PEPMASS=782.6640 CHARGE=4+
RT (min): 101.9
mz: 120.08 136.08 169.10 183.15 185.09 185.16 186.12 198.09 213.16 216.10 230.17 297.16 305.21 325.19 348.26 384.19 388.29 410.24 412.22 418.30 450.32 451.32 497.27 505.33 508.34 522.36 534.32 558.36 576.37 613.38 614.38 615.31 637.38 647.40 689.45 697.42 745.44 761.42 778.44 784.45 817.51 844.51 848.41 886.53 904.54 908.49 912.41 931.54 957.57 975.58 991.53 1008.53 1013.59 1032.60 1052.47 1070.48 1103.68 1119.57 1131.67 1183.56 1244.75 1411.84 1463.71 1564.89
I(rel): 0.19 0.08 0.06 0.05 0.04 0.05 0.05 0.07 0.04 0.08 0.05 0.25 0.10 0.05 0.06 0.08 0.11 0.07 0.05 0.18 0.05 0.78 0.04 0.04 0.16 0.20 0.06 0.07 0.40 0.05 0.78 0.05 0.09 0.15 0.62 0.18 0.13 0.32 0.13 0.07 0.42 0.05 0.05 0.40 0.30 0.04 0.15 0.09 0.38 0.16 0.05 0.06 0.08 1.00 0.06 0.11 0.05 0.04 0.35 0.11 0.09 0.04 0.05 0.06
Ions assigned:
* 136.08 = immonium Y
* 169.10 = int PA
* 185.09 = int SP
* 185.16 = int VI-CO
* 198.09 = int QS-H2O
* 213.16 = int VI
* 216.10 = int QS
* 297.16 = int PAQ
* 305.21 = intact tag
* 384.19 = int SPAQ
* 410.24 = int PAQL
* 418.30 = b1
* 451.32 = y1
* 505.33 = b2
* 558.36 = b3-H2O
* 576.37 = b3
* 614.38 = y2
* 689.45 = b4
* 697.42 = y3-CH4SO
* 761.42 = y3
* 817.51 = b5
* 848.41 = y4-CH4SO
* 886.53 = b6-H2O
* 904.54 = b6
* 912.41 = y4
* 957.57 = b7-H2O
* 975.58 = b7
* 1032.60 = b8
* 1052.47 = y6-H2O
* 1070.48 = y6
* 1103.68 = a9
* 1119.57 = y7-CH4SO
* 1131.67 = b9
* 1183.56 = y7
* 1244.75 = b10
Putative peptide: [TMTpro]-ISALQSAGVIVSMSPAQLGTC[Trioxidation]M[Oxidation]YK[TMTpro] (90%)
Modified residues: a TMTpro tag on the N-terminus, trioxidation on C21, oxidation on M22 and a TMTpro tag on K24
Intensity explained: 77%
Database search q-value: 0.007
From protein: Succinate--CoA ligase [ADP/GDP-forming] subunit alpha, mitochondrial (Suclg1, P13086)
Protein positions: 315-338
Organism: Rattus norvegicus
Observed mass: 3126.627 Da
Order taken from the database: V11-Q17, G19-T20

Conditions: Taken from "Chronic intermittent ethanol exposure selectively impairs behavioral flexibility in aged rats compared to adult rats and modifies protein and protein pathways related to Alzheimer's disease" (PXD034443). Organism: Rattus norvegicus. Sample details: material: hippocampus; time: young adult (8 weeks old at start); tmt mix: ethanol gavage and water gavage rats; fraction: 17. Digestion: trypsin. What were the spectra measured on? Q Exactive HF.